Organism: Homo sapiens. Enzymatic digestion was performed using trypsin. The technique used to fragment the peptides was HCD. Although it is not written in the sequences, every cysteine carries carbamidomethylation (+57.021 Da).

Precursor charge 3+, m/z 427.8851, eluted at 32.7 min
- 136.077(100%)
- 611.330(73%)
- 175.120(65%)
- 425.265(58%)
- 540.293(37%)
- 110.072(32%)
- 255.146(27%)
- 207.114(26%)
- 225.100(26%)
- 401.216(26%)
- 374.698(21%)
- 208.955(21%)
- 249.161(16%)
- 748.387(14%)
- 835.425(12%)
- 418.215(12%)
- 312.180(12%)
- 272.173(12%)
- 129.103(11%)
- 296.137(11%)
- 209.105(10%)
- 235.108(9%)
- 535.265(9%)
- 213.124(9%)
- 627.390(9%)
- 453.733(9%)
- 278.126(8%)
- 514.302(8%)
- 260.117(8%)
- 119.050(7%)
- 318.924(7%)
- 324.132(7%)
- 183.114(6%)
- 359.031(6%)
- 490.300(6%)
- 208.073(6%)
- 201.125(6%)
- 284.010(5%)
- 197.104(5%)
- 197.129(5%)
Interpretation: (ac)-GLYASHADLHR
Certainty: confident
PTMs: acetylation on the N-terminus
Formula: C56H84N18O17
Monoisotopic mass: 1280.6262 Da
Intensity explained: 75%
Stretches of unproven order: G1-L2
Identified fragments:
- 136.077(100%) [immonium Y]
- 611.330(73%) [y5]
- 175.120(65%) [y1]
- 425.265(58%) [y3]
- 540.293(37%) [y4]
- 110.072(32%) [immonium H]
- 255.146(27%) [?]
- 207.114(26%) [YA-CO internal]
- 225.100(26%) [SH internal]
- 401.216(26%) [?]
- 374.698(21%) [y6++]
- 208.955(21%) [?]
- 249.161(16%) [?]
- 748.387(14%) [y6]
- 835.425(12%) [y7]
- 418.215(12%) [y7++]
- 312.180(12%) [y2]
- 272.173(12%) [?]
- 129.103(11%) [?]
- 296.137(11%) [ASH internal]
- 209.105(10%) [HA internal]
- 235.108(9%) [YA internal]
- 535.265(9%) [y9++]
- 213.124(9%) [b2]
- 627.390(9%) [?]
- 453.733(9%) [y8++]
- 278.126(8%) [ASH-H2O internal]
- 514.302(8%) [?]
- 260.117(8%) [?]
- 119.050(7%) [?]
- 318.924(7%) [?]
- 324.132(7%) [HAD internal]
- 183.114(6%) [?]
- 359.031(6%) [?]
- 490.300(6%) [?]
- 208.073(6%) [?]
- 201.125(6%) [?]
- 284.010(5%) [?]
- 197.104(5%) [SH-CO internal]
- 197.129(5%) [?]